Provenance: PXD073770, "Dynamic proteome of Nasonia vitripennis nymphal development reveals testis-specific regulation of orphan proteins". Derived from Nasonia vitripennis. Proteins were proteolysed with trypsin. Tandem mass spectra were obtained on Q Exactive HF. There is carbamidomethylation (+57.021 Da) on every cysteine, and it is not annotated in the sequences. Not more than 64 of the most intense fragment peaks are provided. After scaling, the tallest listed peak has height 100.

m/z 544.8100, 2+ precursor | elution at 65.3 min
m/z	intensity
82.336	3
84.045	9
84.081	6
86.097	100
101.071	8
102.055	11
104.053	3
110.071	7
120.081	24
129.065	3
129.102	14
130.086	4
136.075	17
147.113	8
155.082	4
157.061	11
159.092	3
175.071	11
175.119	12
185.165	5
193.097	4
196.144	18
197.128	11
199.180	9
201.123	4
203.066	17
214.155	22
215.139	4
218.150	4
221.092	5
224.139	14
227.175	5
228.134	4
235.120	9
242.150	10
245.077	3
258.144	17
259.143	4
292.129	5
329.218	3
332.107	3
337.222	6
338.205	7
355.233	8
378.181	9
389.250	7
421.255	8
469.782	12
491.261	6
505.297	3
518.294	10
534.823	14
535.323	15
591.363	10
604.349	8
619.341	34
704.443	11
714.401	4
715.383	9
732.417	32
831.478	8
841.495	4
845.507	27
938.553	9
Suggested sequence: SGLVQLLCAK
Conf.: 99%
Also possible: none
Chemical formula: C47H85N13O14S | Precursor mass error: -0.5 ppm | Matched intensity: 35% | Backbone bonds with an ion: 7 of 9 | Neutral mass: 1087.605 Da | Order taken from the database: S1-L3
Annotated peaks:
y1 +K	147.113
y2 +A	218.150
y3 +C	378.181
y4 +L	491.261
y5 +L	604.349
y6 +Q	732.417
y7 +V	831.478
b3 +SGL	258.144
y1-H2O	129.102
y1-NH3	130.086
y2-NH3	201.123
y6-NH3	715.383
imm. Q-NH3	84.045
imm. K-NH3	84.081
imm. L/I	86.097
imm. Q	101.071
Probably mixed in: QLLLTEITR [z=2] - y1 175.119, b2 242.150, b3 355.233, y3 389.250, y4 518.294, y5 619.341, y7 845.507